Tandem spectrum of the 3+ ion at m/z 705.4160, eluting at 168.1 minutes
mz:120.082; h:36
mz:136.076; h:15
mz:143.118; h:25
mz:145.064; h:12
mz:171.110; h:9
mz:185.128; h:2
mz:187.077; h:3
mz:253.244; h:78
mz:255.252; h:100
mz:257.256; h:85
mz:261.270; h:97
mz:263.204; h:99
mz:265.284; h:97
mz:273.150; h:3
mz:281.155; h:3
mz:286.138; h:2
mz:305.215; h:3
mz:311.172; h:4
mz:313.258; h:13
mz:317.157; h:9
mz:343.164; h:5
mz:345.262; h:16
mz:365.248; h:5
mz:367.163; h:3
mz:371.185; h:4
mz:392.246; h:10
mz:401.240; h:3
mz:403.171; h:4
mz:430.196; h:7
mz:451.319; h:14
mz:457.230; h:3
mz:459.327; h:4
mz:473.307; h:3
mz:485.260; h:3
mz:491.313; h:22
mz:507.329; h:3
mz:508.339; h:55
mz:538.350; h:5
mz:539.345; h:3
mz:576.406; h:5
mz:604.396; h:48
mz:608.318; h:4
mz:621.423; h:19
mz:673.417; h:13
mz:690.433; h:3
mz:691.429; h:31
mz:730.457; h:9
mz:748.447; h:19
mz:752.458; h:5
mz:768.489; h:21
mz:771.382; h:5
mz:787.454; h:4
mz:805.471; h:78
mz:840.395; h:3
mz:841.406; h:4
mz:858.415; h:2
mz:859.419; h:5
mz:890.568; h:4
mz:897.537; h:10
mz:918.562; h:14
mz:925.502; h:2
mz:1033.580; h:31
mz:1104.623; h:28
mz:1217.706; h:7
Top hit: (+304.21)-SVLSGGLDALEFIGK(+304.21)
Probability: 0.60
Other candidates: (+304.21)-SVISGGLDALEFIGK(+304.21) [0.35]
Leucine and isoleucine cannot be told apart here.
Precursor neutral mass: 2113.226 Da
Annotated peaks, taking the likeliest candidate: {"451.319": "y1 +K(+304.21)", "508.339": "y2 +G", "621.423": "y3 +I", "768.489": "y4 +F", "897.537": "y5 +E", "392.246": "b1 +(+304.21)-S", "491.313": "b2 +V", "604.396": "b3 +L", "691.429": "b4 +S", "748.447": "b5 +G", "805.471": "b6 +G", "918.562": "b7 +L", "1033.580": "b8 +D", "1104.623": "b9 +A", "1217.706": "b10 +L", "473.307": "b2-18", "673.417": "b4-18", "787.454": "b6-18", "576.406": "a3", "286.138": "int GLD", "120.082": "Imm-F", "305.215": "cleaved tag"}

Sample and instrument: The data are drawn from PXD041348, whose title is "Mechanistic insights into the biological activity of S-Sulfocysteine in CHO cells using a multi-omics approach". In terms of species, the sample is from Cricetulus griseus. enzyme=trypsin. For these measurements the instrument was timsTOF Pro.